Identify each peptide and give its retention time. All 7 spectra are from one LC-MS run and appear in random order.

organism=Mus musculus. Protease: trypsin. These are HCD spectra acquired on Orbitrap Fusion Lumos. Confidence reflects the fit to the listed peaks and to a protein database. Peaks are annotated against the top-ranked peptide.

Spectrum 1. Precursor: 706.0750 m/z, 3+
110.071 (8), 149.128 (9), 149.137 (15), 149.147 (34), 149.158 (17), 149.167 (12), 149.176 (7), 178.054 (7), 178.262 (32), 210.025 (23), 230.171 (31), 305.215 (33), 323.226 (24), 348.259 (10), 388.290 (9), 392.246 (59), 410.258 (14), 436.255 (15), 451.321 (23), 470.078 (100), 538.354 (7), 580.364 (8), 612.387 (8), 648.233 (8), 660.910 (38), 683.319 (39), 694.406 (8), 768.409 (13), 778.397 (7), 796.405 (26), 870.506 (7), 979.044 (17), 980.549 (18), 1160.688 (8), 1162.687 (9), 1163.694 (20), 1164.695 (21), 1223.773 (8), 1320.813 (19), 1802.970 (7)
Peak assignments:
451.321 y1 +K[+304.2071]
580.364 y2 +E
694.406 y3 +N
1223.773 y5 +PK[+304.2071]
612.387 y5^2+
1320.813 y6 +P
660.910 y6^2+
436.255 b1 +[+304.2071]-M
683.319 b3 +C[+57.0215]S
796.405 b4 +I
778.397 b4-H2O
768.409 a4
870.506 int(PPK[+304.2071]NE)
305.215 intact tag
Match: [+304.2071]-MC[+57.0215]SIPPK[+304.2071]NEK[+304.2071] [99%]
tR = 39.5 min

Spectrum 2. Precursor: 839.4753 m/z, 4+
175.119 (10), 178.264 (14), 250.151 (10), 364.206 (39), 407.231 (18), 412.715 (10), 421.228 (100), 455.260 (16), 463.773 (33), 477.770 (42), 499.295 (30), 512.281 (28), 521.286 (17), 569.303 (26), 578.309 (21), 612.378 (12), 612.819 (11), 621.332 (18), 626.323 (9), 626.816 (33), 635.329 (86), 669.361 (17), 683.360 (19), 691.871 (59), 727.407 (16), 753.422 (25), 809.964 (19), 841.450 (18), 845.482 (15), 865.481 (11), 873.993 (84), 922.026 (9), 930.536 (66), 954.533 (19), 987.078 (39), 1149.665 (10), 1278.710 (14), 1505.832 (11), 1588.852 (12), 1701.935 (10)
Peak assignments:
175.119 y1 +R
1149.665 y8
1278.710 y9 +E
1505.832 y11 +NI
753.422 y11^2+
809.964 y12^2+ +I
845.482 y13^2+ +A
873.993 y14^2+ +G
930.536 y15^2+ +I
987.078 y16^2+ +L
499.295 b2 +[+304.2071]-GH
250.151 b2^2+
612.378 b3 +L
727.407 b4 +D
364.206 b4^2+
841.450 b5 +N
421.228 b5^2+
954.533 b6 +I
477.770 b6^2+
521.286 b7^2+ +S
578.309 b8^2+ +N
635.329 b9^2+ +N
691.871 b10^2+ +L
865.481 y14-NH3^2+
922.026 y15-NH3^2+
412.715 b5-NH3^2+
512.281 b7-H2O^2+
569.303 b8-H2O^2+
626.323 b9-H2O^2+
626.816 b9-NH3^2+
683.360 b10-NH3^2+
455.260 int(NNLL)
Match: [+304.2071]-GHLDNISNNLLIGAINIENGK[+304.2071]ANSVR [99%]
tR = 83.4 min

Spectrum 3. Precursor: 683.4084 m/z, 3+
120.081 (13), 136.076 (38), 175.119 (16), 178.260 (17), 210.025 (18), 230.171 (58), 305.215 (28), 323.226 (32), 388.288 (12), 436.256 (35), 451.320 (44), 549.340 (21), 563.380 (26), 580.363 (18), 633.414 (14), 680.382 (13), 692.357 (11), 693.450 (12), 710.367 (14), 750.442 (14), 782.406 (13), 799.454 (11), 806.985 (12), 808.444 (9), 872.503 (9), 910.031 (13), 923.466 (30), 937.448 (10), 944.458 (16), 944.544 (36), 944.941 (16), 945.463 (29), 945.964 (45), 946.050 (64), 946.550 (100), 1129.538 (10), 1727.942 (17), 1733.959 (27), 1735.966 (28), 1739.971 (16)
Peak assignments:
451.320 y1 +K[+304.2071]
580.363 y2 +E
693.450 y3 +L
563.380 y4^2+ +K[+304.2071]
750.442 y7^2+ +MQD
806.985 y8^2+ +I
436.256 b1 +[+304.2071]-M
549.340 b2 +I
680.382 b3 +M
808.444 b4 +Q
923.466 b5 +D
799.454 b8^2+ +K[+304.2071]LE
305.215 intact tag
Match: [+304.2071]-MIMQDK[+304.2071]LEK[+304.2071] [99%]
tR = 57.7 min

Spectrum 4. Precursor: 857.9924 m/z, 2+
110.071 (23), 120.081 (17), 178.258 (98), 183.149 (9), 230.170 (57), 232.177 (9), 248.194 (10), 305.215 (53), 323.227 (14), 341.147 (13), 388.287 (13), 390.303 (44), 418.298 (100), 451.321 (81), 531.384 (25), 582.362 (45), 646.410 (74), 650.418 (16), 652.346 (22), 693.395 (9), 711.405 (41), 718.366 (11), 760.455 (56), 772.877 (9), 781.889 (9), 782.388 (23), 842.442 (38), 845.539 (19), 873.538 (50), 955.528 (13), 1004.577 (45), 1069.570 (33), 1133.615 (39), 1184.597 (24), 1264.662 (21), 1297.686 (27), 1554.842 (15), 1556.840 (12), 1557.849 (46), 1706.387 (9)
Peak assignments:
451.321 y1 +K[+304.2071]
582.362 y2 +M
711.405 y3 +E
842.442 y4 +M
955.528 y5 +L
1069.570 y6 +N
1184.597 y7 +D
1297.686 y8 +L
418.298 b1 +[+304.2071]-I
531.384 b2 +L
646.410 b3 +D
760.455 b4 +N
873.538 b5 +L
1004.577 b6 +M
1133.615 b7 +E
1264.662 b8 +M
693.395 y3-H2O
390.303 a1
845.539 a5
305.215 intact tag
Match: [+304.2071]-ILDNLMEMK[+304.2071] [99%]
tR = 98.1 min

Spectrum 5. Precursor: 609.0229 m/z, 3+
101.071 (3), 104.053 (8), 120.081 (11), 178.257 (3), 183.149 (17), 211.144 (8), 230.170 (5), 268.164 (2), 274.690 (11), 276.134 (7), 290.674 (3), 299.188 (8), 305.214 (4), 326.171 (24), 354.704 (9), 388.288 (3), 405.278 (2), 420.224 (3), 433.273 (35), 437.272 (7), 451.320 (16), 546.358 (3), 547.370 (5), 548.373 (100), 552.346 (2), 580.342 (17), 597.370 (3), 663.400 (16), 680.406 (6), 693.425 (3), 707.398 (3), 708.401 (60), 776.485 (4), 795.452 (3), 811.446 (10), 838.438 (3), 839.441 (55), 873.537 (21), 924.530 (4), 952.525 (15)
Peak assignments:
451.320 y1 +K[+304.2071]
548.373 y2 +P
274.690 y2^2+
663.400 y3 +D
776.485 y4 +L
873.537 y5 +P
437.272 y5^2+
433.273 b1 +[+304.2071]-Q
580.342 b2 +F
708.401 b3 +Q
839.441 b4 +M
952.525 b5 +I
405.278 a1
552.346 a2
680.406 a3
811.446 a4
924.530 a5
183.149 int(IP-CO)
211.144 int(IP)
276.134 int(FQ)
326.171 int(PLD)
101.071 imm(Q)
104.053 imm(M)
120.081 imm(F)
305.214 intact tag
Match: [+304.2071]-QFQMIPLDPK[+304.2071] [99%]
tR = 78.5 min

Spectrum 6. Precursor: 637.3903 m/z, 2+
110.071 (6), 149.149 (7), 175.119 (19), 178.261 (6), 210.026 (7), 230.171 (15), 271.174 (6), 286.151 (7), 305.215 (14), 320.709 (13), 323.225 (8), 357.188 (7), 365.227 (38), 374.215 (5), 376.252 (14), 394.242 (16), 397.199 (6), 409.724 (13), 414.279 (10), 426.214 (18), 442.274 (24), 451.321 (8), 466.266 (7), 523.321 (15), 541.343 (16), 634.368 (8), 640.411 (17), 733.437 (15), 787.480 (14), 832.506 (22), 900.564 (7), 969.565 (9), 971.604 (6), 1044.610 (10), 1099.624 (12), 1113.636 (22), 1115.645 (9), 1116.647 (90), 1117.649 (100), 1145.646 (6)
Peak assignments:
175.119 y1 +R
374.215 y3 +AQ
634.368 y5 +FI
733.437 y6 +V
832.506 y7 +V
442.274 b1 +[+304.2071]-H
541.343 b2 +V
640.411 b3 +V
787.480 b4 +F
394.242 b4^2+
900.564 b5 +I
971.604 b6 +A
286.151 y2-NH3
357.188 y3-NH3
414.279 a1
110.071 imm(H)
305.215 intact tag
Match: [+304.2071]-HVVFIAQR [99%]
tR = 33.1 min

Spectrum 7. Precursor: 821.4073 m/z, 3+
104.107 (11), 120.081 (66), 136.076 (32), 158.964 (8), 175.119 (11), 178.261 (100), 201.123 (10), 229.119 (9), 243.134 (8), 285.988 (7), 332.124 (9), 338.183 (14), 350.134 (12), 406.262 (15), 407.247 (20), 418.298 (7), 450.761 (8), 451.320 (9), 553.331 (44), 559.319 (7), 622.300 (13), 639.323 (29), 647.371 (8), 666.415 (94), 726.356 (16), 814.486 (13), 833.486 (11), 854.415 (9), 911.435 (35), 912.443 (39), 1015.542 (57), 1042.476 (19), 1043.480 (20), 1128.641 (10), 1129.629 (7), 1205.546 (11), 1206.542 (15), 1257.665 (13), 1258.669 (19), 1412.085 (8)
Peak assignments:
175.119 y1 +R
338.183 y2 +Y
639.323 y5 +PGF
726.356 y6 +S
854.415 y7 +Q
911.435 y8 +G
1042.476 y9 +M
1205.546 y10 +Y
406.262 b1 +[+304.2071]-T
553.331 b2 +F
666.415 b3 +I
1015.542 b6 +FSD
1257.665 b8 +LE
622.300 y5-NH3
201.123 int(DL-CO)
229.119 int(DL)
243.134 int(LE)
332.124 int(FSD-H2O)
350.134 int(FSD)
120.081 imm(F)
136.076 imm(Y)
912.443 y8 iso1
1043.480 y9 iso1
1206.542 y10 iso1
1258.669 b8 iso1
Match: [+304.2071]-TFIFSDLEYMGQSPGFYR [99%]
tR = 107.5 min